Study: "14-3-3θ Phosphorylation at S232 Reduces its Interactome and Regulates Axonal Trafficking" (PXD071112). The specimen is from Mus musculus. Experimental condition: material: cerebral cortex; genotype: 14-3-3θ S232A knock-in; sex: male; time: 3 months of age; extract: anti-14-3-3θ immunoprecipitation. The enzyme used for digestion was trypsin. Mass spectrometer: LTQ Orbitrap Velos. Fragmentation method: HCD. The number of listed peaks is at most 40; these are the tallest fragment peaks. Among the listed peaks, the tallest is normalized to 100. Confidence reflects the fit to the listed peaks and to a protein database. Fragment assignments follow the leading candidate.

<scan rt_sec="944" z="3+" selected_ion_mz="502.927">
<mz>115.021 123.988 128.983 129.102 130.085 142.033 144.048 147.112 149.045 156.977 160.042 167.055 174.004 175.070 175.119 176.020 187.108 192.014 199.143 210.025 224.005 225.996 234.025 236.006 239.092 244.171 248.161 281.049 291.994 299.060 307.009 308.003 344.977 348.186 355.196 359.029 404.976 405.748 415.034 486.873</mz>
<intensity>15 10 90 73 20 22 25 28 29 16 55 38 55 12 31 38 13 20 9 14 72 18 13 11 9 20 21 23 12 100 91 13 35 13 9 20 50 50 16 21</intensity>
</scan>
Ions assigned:
y1 +K	147.11
y2 +T	248.16
y1-H2O	129.10
y1-NH3	130.09
Likeliest peptide: KGEDSSDDKVVVTK
Match probability: 60%
Other possibilities: anything else (40%)
Precursor neutral mass: 1505.759 Da